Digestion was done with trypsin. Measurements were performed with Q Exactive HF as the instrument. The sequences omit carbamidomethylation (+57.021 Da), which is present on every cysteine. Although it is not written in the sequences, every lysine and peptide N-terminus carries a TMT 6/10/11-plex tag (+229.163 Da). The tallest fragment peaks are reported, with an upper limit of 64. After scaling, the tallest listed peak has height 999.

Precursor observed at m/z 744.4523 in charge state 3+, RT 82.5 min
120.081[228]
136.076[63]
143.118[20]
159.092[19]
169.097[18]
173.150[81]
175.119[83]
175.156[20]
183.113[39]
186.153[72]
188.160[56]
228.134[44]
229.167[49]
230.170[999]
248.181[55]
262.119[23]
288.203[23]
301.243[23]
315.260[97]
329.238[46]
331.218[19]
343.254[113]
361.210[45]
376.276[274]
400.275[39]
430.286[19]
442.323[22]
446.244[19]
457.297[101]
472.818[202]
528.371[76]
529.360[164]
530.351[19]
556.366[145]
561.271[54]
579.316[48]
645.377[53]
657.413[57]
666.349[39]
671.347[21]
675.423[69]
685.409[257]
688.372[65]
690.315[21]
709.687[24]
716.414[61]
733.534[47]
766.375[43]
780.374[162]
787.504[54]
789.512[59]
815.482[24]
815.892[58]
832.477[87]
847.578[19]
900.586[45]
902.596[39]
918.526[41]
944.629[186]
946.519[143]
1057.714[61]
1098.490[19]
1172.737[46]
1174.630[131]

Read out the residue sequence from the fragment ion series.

The neutral mass is 2230.335 Da for the 3+ precursor at m/z 744.4523.

y series | from C-terminus | start H2O + H+ (19.018):
y1 376.276: +357.258 = K(+229.16)
y2 733.534: +357.258 = K(+229.16)
y3 847.578: +114.044 = N
y4 944.629: +97.051 = P
y5 1057.714: +113.085 = L/I
y6 1172.737: +115.023 = D
Last y ion to MH+: 1058.61 = unidentified residues

With a proton (1.007) as the starting point, the b ladder from the N-terminus reads:
b1 343.254: +342.247 = L/I with the terminal +229.16
b2 400.275: +57.021 = G
b3 457.297: +57.022 = G
b4 556.366: +99.069 = V
b5 685.409: +129.043 = E
b6 832.477: +147.068 = F
b7 946.519: +114.042 = N
b9 1174.630: +228.111 = a gap that fits D + L/I, or E + V, or M + P (order open)

b 946.519 plus y 1172.737 differs from the neutral mass plus two protons by 113.09 = L/I

The matched sequence, LGGVEFNIDLPNKK, has a theoretical mass of 2230.329 Da. These steps cannot tell L from I.

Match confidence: confident, 99%
Peak identities: tag ion (230.170) | y1 (376.276) | b5 (685.409) | immonium F (120.081) | y4++ (472.818) | y4 (944.629) | y5++ (529.360) | b4 (556.366) | b7 (946.519) | b9 (1174.630) | b1 (343.254) | b3 (457.297) | a1 (315.260) | b6 (832.477) | a4 (528.371) | y5 (1057.714) | a5 (657.413) | y2 (733.534) | y6 (1172.737) | internal NI (228.134) | a7 (918.526) | b2 (400.275) | internal FN (262.119) | y3 (847.578)